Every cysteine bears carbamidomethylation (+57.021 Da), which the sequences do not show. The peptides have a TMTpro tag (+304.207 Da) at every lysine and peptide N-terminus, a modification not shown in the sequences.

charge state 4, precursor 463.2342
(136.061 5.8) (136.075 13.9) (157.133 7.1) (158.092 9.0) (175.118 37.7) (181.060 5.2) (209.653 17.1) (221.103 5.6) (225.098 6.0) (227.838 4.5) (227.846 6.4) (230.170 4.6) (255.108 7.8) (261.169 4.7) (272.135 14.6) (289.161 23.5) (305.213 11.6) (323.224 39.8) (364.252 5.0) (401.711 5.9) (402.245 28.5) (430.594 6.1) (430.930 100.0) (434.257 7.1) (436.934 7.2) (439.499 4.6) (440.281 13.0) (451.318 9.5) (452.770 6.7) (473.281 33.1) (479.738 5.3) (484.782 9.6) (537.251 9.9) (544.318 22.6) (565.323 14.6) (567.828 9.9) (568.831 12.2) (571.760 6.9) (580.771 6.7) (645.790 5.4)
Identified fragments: 175.118 [y1] | 289.161 [y2] | 402.245 [y3] | 473.281 [y4] | 544.318 [y5] | 158.092 [y1-NH3] | 272.135 [y2-NH3] | 479.738 [b5-NH3++] | 537.251 [b6-NH3++] | 580.771 [b7-NH3++] | 136.075 [imm. Y] | 305.213 [cleaved tag]
Possible peptides:
- QNYHQDSEAAINR	0.90
PTMs: only the fixed ones | Chemical formula: C71[13C]7H121N23[15N]2O27 | Theoretical neutral mass: 1848.9039 Da | Intensity explained: 39% | Bonds covered: 5 of 12 | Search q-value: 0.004 | From protein: Ferritin heavy chain (FTH1, P02794) | Residues: 11-23 | Observed mass: 1848.908 Da | Order not fixed by the main ion series: Q1-E8

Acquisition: Biological source: Homo sapiens. Proteolytic enzyme: trypsin. Fragmentation: HCD.